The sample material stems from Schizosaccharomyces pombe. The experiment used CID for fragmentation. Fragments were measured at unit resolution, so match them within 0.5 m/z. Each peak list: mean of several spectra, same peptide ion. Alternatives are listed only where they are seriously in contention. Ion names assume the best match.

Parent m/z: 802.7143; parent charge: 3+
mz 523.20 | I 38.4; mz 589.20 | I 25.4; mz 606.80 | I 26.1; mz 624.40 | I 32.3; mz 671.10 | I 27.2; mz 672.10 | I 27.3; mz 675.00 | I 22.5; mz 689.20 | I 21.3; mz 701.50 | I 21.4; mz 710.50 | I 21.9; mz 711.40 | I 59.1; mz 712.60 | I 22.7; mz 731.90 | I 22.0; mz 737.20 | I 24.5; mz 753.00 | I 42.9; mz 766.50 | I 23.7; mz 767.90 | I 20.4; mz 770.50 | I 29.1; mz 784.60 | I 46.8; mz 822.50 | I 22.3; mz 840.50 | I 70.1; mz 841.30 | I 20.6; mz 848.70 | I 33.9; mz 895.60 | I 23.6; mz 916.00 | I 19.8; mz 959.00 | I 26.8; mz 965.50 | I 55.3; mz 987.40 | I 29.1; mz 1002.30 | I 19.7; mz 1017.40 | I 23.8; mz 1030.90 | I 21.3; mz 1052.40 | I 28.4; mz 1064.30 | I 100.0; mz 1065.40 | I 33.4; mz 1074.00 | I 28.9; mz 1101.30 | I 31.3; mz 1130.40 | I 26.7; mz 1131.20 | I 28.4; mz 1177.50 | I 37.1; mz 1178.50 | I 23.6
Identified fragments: y4 (523.20), b11(2+) (589.20), y5 (624.40), y11(2+) (672.10), b7 (689.20), b13-H2O(2+) (701.50), b13(2+) (710.50), y6 (711.40), y6+i (712.60), y7 (840.50), b15(2+) (848.70), b9 (965.50), y8 (987.40), b10 or b19-H2O(2+) (1064.30), y9 (1101.30), b20(2+) (1130.40), b11 (1177.50), b11+i (1178.50)
Candidate: SGAIC(cam)EAIYVLQNFESTDFNK [99%]
Mods: carbamidomethylation on C5
Formula: C106H160N26O36S
Share of listed intensity explained: 54%
From protein: GID complex subunit 7 (gid7, Q9UT85)
Location: 92-112
Taxon: Schizosaccharomyces pombe
Residues whose order the peaks leave open: S1-A7, I8-Y9, D18-N20